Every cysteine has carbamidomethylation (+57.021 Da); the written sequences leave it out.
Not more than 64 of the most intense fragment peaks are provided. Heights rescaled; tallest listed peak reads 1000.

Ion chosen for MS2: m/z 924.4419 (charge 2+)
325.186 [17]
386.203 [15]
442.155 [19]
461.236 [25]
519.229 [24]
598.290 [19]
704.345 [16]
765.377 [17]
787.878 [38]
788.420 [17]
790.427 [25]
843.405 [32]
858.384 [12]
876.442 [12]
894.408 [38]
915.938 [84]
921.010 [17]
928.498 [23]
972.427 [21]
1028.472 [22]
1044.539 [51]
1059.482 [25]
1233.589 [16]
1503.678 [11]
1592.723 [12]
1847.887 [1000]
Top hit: EKQTEFLNAYYDAQK
Conf.: probable, 90%
Chemical formula: C83H122N20O28
Monoisotopic mass: 1846.8737 Da
Explained intensity: 12%
Bonds covered: 4 of 14
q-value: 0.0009
Source protein: Glucosylceramidase (SAMN05444388_101372, A0A1M5GE51)
Residues: 104-118
Protein's organism: Flavobacterium johnsoniae
Residues the ladder does not order: E1-Q3, T4-L7, A9-Y11, D12-K15
Annotated peaks: 915.938 prec-NH3^2+ | 461.236 y_4 | 972.427 y_8 | 598.290 b_5-H2O | 386.203 b_3 | 858.384 y_7 | 876.442 b_7

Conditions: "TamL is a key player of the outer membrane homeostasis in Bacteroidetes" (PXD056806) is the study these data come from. The specimen is from Flavobacterium johnsoniae. Recorded for this sample: medium: CYE medium. The protease used was trypsin. Acquisition was done on timsTOF Pro.